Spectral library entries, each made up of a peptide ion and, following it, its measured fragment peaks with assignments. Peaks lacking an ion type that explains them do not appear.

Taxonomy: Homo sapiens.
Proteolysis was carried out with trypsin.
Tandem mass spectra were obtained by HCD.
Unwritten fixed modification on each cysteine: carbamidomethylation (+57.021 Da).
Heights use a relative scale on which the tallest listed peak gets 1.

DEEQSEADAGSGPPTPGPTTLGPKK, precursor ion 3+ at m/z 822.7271
129.066 (0.04) int AG,
147.114 (0.07) y1+,
217.082 (0.67) a2+,
240.099 (0.14) int EQ-H2O,
245.077 (0.58) b2+,
258.110 (0.08) int EQ,
356.107 (0.06) b3-H2O+,
374.121 (0.10) b3+,
429.282 (0.13) y4+,
449.773 (0.09) y9++,
498.300 (0.12) y10++,
636.873 (0.10) y13-H2O++,
645.877 (0.34) y13++,
674.388 (0.10) y14++,
674.886 (0.12) y14++ isotope,
746.419 (0.12) y16++,
781.929 (0.12) y17++,
839.448 (0.09) y18++,
841.515 (0.13) y8+,
995.585 (1.00) y10+,
1193.691 (0.14) y12+,
1290.745 (0.32) y13+
Estimated confidence: firm, 99%

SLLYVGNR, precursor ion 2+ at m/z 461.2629
136.076 (0.12) imm(Y),
158.093 (0.02) y1-NH3+,
173.129 (0.93) a2+,
175.119 (0.10) y1+,
201.124 (0.55) b2+,
249.160 (0.17) int LY-CO,
272.135 (0.03) y2-NH3+,
277.155 (0.08) int LY,
289.161 (0.02) y2+,
314.208 (0.16) b3+,
329.156 (0.06) y3-NH3+,
346.184 (0.28) y3+,
428.225 (0.05) y4-NH3+,
445.252 (0.66) y4+,
591.289 (0.04) y5-NH3+,
608.316 (1.00) y5+,
704.374 (0.03) y6-NH3+,
721.400 (0.88) y6+
Estimated confidence: firm, 99%